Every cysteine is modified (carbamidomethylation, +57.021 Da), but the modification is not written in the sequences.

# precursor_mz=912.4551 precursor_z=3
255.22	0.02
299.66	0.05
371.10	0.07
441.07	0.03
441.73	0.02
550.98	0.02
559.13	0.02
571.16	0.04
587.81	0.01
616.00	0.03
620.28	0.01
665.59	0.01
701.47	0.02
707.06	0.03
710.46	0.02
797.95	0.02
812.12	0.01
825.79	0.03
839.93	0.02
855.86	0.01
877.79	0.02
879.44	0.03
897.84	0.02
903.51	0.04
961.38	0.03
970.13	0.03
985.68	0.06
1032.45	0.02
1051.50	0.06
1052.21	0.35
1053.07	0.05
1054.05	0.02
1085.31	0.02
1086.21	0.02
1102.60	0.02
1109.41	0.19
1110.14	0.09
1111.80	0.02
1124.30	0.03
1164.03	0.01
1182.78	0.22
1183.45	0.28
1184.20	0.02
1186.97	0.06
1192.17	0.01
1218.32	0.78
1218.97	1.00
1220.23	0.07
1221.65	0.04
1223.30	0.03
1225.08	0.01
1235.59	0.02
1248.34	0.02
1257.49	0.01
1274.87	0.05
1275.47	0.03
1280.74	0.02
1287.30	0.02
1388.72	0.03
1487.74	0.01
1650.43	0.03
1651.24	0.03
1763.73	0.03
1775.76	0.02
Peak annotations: 961.38 is y8; 1124.30 is y9 +Y; 1287.30 is y10 +Y; 1388.72 is y11 +T; 825.79 is y13(2+) +YV; 1763.73 is y14 +L; 1052.21 is y17(2+) +PEL; 1183.45 is y19(2+) +FD; 1218.97 is y20(2+) +A; 371.10 is b3 +WLA; 1085.31 is b9; 1109.41 is y18(2+) or b18(2+)
Proposed sequence: WLAFDPELLYVTYYPEDTDTKR - 0.99
Modified residues: none | Chemical formula: C129H183N27O39 | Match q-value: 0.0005 | Source protein: Alanine--tRNA ligase (alaS, A0A2T5IR94) | Residues: 117-138 | Taxon: Trichococcus patagoniensis | Measured neutral mass: 2734.343 Da | Residues the ladder does not order: W1-L2, F4-D5, P6-L8, Y10-V11, P15-R22

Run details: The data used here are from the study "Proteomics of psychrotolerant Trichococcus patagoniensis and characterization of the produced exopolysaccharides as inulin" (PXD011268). The biological source of the sample is Trichococcus patagoniensis. The study examines cold adaptation in the psychrotolerant bacterium Trichococcus patagoniensis, which grows best at 30 °C but can grow below 0 °C and produces exopolysaccharide in the cold. Proteomes of cells grown at 0 °C and 30 °C were compared in quadruplicate cultures. Each sample was split into 4 gel slices, and the exopolysaccharide was characterised. Recorded for this sample: strain: DSM 18806T; material: cells; treatment: growth at 30 °C; extract: French press lysate, in-gel tryptic digest; fraction: gel slice a. Proteolysis: trypsin. The spectra come from LTQ Orbitrap, and fragmentation was by CID. MS2 resolution: low (0.5 m/z tolerance).